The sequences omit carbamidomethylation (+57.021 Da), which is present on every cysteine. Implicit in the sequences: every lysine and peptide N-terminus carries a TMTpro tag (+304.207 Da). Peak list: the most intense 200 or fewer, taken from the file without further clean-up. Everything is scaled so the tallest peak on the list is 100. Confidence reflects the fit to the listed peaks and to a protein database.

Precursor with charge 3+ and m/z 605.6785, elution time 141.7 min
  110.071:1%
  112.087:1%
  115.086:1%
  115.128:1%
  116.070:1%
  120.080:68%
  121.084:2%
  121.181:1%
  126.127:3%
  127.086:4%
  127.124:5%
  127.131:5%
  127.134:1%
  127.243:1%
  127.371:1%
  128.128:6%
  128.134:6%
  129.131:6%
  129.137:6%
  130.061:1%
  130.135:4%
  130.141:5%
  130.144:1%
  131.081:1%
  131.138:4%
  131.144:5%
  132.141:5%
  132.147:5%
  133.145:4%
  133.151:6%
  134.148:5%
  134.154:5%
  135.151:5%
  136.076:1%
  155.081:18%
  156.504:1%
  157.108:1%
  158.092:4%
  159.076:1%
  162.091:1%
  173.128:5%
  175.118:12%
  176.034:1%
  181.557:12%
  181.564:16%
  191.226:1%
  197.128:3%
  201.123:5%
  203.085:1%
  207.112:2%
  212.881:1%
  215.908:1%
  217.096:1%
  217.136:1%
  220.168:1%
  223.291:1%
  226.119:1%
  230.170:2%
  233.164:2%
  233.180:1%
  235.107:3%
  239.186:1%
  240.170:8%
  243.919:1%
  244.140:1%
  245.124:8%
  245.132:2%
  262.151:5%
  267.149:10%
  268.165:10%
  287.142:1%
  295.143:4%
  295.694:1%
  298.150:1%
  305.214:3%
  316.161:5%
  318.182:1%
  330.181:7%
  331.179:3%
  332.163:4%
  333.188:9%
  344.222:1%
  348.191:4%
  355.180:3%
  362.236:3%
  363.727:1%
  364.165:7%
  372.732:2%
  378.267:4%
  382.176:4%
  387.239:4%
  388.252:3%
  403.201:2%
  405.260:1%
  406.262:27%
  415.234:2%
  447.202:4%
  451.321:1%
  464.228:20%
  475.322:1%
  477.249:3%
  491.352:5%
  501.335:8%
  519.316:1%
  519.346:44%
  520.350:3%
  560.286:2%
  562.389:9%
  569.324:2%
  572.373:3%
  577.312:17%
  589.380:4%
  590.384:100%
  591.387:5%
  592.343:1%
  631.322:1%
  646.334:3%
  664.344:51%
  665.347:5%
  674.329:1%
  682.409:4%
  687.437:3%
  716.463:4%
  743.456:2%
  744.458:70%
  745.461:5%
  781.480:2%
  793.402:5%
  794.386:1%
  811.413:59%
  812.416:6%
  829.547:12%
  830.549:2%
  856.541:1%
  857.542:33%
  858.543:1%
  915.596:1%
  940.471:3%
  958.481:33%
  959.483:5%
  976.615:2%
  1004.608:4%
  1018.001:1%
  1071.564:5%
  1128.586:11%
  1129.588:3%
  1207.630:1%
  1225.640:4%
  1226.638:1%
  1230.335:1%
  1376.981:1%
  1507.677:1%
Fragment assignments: 112.087 -> immonium R-17 | 120.080 -> immonium F | 121.084 -> immonium F+i | 126.127 -> reporter ion | 127.086 -> int(PG-28) | 127.124 -> reporter ion | 127.131 -> reporter ion | 127.134 -> reporter ion | 128.128 -> reporter ion | 128.134 -> reporter ion | 129.131 -> reporter ion | 129.137 -> reporter ion | 130.135 -> reporter ion | 130.141 -> reporter ion | 130.144 -> reporter ion | 131.081 -> int(AS-28) | 131.138 -> reporter ion | 131.144 -> reporter ion | 132.141 -> reporter ion | 132.147 -> reporter ion | 133.145 -> reporter ion | 133.151 -> reporter ion | 134.148 -> reporter ion | 134.154 -> reporter ion | 135.151 -> reporter ion | 155.081 -> int(PG) | 157.108 -> y1-18 | 158.092 -> y1-17 | 159.076 -> int(AS) | 173.128 -> int(SL-28) | 175.118 -> y1 | 201.123 -> int(SL) | 203.085 -> int(MA) | 207.112 -> int(FS-28) | 217.096 -> int(FS-18) | 217.136 -> int(LM-28) | 226.119 -> int(APG) | 235.107 -> int(FS) | 244.140 -> y2-18 | 245.124 -> y2-17 | 245.132 -> int(LM) | 262.151 -> y2 | 267.149 -> int(FF-28) | 268.165 -> int(PGL) | 295.143 -> int(FF) | 305.214 -> intact tag | 316.161 -> y3-17 | 318.182 -> int(GLF) | 330.181 -> int(FSL-18) | 332.163 -> int(SLM) | 333.188 -> y3 | 348.191 -> int(FSL) | 364.165 -> int(FFS-18) | 378.267 -> a1 | 382.176 -> int(FFS) | 403.201 -> int(SLMA) | 406.262 -> b1 | 415.234 -> int(PGLF) | 447.202 -> y4-17 | 464.228 -> y4 | 491.352 -> a2 | 501.335 -> b2-18 | 519.346 -> b2 | 520.350 -> b2+i | 560.286 -> y5-17 | 562.389 -> a3 | 572.373 -> b3-18 | 577.312 -> y5 | 590.384 -> b3 | 591.387 -> b3+i | 646.334 -> y6-18 | 664.344 -> y6 | 665.347 -> y6+i | 687.437 -> b4 | 716.463 -> a5 | 744.458 -> b5 | 745.461 -> b5+i | 793.402 -> y7-18 | 794.386 -> y7-17 | 811.413 -> y7 | 812.416 -> y7+i | 829.547 -> a6 | 830.549 -> a6+i | 857.542 -> b6 | 858.543 -> b6+i | 940.471 -> y8-18 | 958.481 -> y8 | 959.483 -> y8+i | 976.615 -> a7 | 1004.608 -> b7 | 1071.564 -> y9 | 1128.586 -> y10 | 1129.588 -> y10+i | 1207.630 -> y11-18 | 1225.640 -> y11 | 1226.638 -> y11+i
Candidate sequences:
1. TLAPGLFFSLMASR | 99%
Mods: only the fixed ones; Formula: C78[13C]7H136N18[15N]2O21S; Monoisotopic mass: 1814.0085 Da; Share of listed intensity explained: 88%; Backbone bonds with an ion: 13 of 13; Protein: Dehydrogenase/reductase SDR family member 7B (DHRS7B, Q6IAN0); Residues: 302-315; Residues whose order the peaks leave open: none

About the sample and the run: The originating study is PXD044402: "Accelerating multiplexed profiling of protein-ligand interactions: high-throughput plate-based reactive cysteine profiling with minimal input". In terms of species, the sample is from Homo sapiens. Protease used: trypsin. Tandem mass spectra were obtained on Orbitrap Eclipse by means of HCD fragmentation.